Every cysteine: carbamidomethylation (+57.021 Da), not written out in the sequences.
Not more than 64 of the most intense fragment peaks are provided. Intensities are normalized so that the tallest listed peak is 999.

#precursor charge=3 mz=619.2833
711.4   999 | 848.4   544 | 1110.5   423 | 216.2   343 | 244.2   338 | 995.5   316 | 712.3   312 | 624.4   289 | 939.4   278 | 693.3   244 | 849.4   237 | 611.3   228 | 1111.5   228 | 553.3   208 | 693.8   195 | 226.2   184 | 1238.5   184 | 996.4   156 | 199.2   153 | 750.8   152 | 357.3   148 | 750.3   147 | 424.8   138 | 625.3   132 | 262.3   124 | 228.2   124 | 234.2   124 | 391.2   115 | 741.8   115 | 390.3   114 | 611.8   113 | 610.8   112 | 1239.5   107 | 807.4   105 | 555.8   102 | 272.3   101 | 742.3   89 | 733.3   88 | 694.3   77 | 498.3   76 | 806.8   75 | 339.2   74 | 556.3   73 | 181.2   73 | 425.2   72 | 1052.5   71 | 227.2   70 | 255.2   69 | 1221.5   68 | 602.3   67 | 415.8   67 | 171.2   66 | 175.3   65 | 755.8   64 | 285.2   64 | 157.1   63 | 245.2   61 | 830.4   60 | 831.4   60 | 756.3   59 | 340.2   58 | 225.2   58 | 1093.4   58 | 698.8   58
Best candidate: NELNFQDFHSAYQSR
ID confidence: firm
Mods: none | Precursor error: -0.2 ppm | Backbone bonds with an ion: 12 of 14 | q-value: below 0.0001 | Protein match: Protein serine/threonine phosphatase (Tery_3509, Q10YS5) | Protein positions: 263-277
Identified fragments:
175.3 y1
262.3 y2
390.3 y3
553.3 y4
624.4 y5
711.4 y6
848.4 y7
424.8 y7 2+
995.5 y8
498.3 y8 2+
1110.5 y9
555.8 y9 2+
1238.5 y10
750.8 y12 2+
807.4 y13 2+
244.2 b2
357.3 b3
157.1 y1-H2O
830.4 y7-H2O
415.8 y7-H2O 2+
1093.4 y9-NH3
610.8 y10-H2O 2+
226.2 b2-H2O
339.2 b3-H2O
216.2 a2
693.3 y11 2+ or y6-H2O
741.8 y12-NH3 2+ or y12-H2O 2+
625.3 y5 13C
712.3 y6 13C
849.4 y7 13C
996.4 y8 13C
1111.5 y9 13C
1239.5 y10 13C

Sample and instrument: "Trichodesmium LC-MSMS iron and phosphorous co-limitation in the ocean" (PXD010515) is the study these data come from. The sample derives from Trichodesmium erythraeum IMS101. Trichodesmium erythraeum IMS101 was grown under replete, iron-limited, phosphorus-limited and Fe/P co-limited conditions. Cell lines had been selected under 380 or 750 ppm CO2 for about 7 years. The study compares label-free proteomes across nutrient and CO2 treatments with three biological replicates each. The sample: strain: IMS101. The sample was digested using trypsin. Measured on Orbitrap Fusion. Expect fragment mass errors of up to 0.5 m/z.